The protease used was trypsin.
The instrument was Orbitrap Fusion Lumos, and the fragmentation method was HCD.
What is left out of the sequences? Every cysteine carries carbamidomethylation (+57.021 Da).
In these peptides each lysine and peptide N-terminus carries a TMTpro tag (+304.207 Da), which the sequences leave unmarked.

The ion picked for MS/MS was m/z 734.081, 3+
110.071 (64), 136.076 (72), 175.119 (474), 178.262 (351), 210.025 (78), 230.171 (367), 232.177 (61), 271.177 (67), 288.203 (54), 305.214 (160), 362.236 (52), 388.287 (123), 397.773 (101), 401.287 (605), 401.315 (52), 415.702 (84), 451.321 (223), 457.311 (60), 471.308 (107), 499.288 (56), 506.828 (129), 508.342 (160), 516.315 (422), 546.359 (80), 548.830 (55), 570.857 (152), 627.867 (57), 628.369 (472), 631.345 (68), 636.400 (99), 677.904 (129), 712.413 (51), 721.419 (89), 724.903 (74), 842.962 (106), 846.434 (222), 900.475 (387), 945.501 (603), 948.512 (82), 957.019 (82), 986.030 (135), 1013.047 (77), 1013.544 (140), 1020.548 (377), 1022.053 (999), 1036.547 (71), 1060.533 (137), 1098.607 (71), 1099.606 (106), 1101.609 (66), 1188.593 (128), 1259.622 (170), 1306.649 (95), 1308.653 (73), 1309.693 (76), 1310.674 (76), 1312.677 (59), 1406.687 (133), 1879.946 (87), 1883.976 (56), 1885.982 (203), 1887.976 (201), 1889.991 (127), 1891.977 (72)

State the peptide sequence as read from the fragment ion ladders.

Precursor (3+) at m/z 734.081: neutral mass 2199.221 Da.

y series, C-terminal residue first, counted from water plus a proton (19.018):
y1 175.119: +156.101 = R
y2 288.203: +113.084 = L/I
y3 401.287: +113.084 = L/I
y4 516.315: +115.028 = D
y5 631.345: +115.030 = D
y7 846.434: +215.089 = tentatively N + T, or Q + S, order unknown
y8 945.501: +99.067 = V
y9 1060.533: +115.032 = D
y10 1188.593: +128.060 = Q
y11 1259.622: +71.029 = A
y12 1406.687: +147.065 = F
Step from the final y ion to the whole peptide (MH+): 793.54 = tentatively G + K(+304.21), after taking off the terminal +304.21, order unknown

So far the sequence reads <gap 793.54>FAQDV<gap 215.089>DDLLR, with masses in place of the unread parts. Read L as L or I.

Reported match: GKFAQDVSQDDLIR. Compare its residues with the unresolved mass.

(tmtpro)-GK(tmtpro) weighs 793.531, for the gap of 793.54.
SQ weighs 215.091, for the gap of 215.089.
The peptide's calculated mass is 2199.214 Da.

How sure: 99%
Fragment ions: {"401.287": "y3", "945.501": "y8", "175.119": "y1", "628.369": "b6(2+)", "516.315": "y4", "900.475": "b11(2+)", "846.434": "y7", "1259.622": "y11", "305.214": "tag ion", "570.857": "b5(2+)", "1060.533": "y9", "1406.687": "y12", "506.828": "b4(2+)", "677.904": "b7(2+)", "1188.593": "y10", "471.308": "b3(2+)", "842.962": "b10(2+)", "397.773": "b2(2+)", "721.419": "b8(2+)", "948.512": "b12-NH3(2+)", "957.019": "b12(2+)", "631.345": "y5", "271.177": "y2-NH3", "499.288": "y4-NH3", "288.203": "y2", "362.236": "b1", "712.413": "b8-H2O(2+)"}